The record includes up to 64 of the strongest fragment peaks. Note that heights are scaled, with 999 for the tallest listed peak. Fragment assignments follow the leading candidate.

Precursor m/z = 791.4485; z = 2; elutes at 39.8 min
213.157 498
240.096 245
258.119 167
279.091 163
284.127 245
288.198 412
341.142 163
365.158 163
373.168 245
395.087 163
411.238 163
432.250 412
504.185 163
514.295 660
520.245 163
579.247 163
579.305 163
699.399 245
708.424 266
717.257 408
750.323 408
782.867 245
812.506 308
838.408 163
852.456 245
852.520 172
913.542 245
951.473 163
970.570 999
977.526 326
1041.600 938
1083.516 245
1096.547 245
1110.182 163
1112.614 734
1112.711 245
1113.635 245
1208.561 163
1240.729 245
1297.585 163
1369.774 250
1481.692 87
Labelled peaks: 288.198 (y2 +LR), 514.295 (y4 +PE), 699.399 (y6 +GK), 812.506 (y7 +L), 913.542 (y8 +T), 970.570 (y9 +G), 1041.600 (y10 +A), 1112.614 (y11 +A), 213.157 (b2 +VI)
First choice: VIEQAAGTLGKPELR, more likely than not; VLEQAAGTLGKPELR, less likely
Neutral mass: 1580.882 Da

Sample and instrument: The sample is from Oncorhynchus mykiss. Recorded for this sample: material: posterior intestinal mucosa; treatment: Yersinia ruckeri biotype 2 (A7959-11) bath exposure; time: 3 days post exposure; extract: FASP tryptic digest. The proteins had been digested by trypsin. Data were collected on TripleTOF 5600.